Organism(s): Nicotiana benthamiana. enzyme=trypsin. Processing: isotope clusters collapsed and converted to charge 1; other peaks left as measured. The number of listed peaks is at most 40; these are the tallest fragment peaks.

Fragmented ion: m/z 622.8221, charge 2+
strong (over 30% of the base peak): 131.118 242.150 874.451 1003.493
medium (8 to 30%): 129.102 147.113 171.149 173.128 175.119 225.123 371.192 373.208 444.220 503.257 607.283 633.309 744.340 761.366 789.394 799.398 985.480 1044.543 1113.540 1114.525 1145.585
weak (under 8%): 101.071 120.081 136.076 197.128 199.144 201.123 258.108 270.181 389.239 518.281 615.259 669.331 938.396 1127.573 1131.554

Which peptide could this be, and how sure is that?
LQEIQDELEK
Match probability: 0.99

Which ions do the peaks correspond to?
101.071 Imm-Q; 129.102 y1-H2O; 147.113 y1; 225.123 b2-NH3; 242.150 b2; 258.108 QE internal; 371.192 b3; 389.239 y3; 518.281 y4; 633.309 y5; 744.340 y6-NH3; 761.366 y6; 874.451 y7; 985.480 y8-H2O; 1003.493 y8; 1113.540 y9-H2O; 1114.525 y9-NH3; 1131.554 y9

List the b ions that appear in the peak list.
b2 and b3.

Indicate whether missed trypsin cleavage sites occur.
No missed sites.